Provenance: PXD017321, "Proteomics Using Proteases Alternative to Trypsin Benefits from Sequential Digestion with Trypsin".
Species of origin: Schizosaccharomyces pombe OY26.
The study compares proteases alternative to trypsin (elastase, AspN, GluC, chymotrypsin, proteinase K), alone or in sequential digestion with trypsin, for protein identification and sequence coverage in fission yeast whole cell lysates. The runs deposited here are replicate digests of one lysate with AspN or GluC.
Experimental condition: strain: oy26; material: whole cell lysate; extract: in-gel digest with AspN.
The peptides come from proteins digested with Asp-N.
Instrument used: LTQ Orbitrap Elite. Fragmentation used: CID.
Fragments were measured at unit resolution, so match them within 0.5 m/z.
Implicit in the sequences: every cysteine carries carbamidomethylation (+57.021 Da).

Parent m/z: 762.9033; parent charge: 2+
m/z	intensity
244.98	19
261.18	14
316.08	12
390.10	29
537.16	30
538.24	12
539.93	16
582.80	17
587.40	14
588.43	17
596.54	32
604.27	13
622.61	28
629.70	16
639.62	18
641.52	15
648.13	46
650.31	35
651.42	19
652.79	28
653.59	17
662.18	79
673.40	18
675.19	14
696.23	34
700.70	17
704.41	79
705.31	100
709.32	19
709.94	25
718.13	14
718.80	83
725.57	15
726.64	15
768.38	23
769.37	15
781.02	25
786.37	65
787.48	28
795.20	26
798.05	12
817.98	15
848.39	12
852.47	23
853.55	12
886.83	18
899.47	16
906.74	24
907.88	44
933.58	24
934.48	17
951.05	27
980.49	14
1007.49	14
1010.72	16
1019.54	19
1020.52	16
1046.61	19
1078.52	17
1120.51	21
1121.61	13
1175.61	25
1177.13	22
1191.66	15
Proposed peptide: DEATKKLPYEFIA
P(correct): 99%
Alternative assignments: nothing close
Modifications: none
Calculated mass: 1523.7872 Da
Precursor error: +3.2 ppm
Matched intensity: 30%
Cleavages seen: 9 of 12
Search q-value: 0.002
Protein match: Probable sulfite reductase [NADPH] flavoprotein component (SPCC584.01c, Q09878)
Protein's organism: Schizosaccharomyces pombe
Precursor neutral mass: 1523.792 Da
Ions assigned: 244.98 b2+; 316.08 b3+; 596.54 y10-H2O++; 662.18 b11++; 673.40 b6+; 705.31 y12++; 768.38 b7-H2O+; 786.37 b7+; 787.48 b7+ isotope; 852.47 y7+; 853.55 y7+ isotope; 980.49 y8+; 1046.61 b9+; 1175.61 b10+; 1191.66 y10-H2O+